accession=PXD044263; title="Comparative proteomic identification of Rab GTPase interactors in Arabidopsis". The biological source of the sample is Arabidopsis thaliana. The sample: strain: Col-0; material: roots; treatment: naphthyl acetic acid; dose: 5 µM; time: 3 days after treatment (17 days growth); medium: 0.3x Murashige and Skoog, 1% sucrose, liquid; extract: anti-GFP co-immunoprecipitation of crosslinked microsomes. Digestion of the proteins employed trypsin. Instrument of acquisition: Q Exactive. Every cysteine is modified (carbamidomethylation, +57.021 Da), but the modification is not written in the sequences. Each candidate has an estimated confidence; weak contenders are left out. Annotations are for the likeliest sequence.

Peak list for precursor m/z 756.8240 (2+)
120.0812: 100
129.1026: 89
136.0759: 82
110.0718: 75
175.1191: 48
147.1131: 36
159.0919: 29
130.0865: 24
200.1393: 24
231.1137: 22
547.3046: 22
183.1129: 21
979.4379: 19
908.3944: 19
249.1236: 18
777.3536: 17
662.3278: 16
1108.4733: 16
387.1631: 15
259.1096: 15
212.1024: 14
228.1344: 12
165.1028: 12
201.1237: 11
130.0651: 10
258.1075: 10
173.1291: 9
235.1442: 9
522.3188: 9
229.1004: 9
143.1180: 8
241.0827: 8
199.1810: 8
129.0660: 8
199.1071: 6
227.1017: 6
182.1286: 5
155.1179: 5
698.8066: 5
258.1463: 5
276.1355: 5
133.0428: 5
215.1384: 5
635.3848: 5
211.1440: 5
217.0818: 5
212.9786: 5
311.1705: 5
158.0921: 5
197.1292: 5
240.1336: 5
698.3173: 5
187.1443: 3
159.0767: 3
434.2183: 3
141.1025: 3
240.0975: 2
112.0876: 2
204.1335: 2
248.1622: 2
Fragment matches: 175.12 is y1, 434.22 is y3, 547.30 is y4, 662.33 is y5, 777.35 is y6, 908.39 is y7, 979.44 is y8, 1108.47 is y9, 158.09 is y1-17, 259.11 is b2-18, 387.16 is b3-18, 249.12 is a2, 112.09 is imm(R-17), 120.08 is imm(F), 133.04 is imm(C(cam))
Candidate peptides:
1. EFQEAMDDICVR | confident
Mods: only the fixed ones | Theoretical neutral mass: 1511.6385 Da | Precursor error: -3.3 ppm | Explained intensity: 33% | Bond coverage: 8 of 11 | Observed mass: 1511.633 Da | Stretches of unproven order: E1-Q3, C10-V11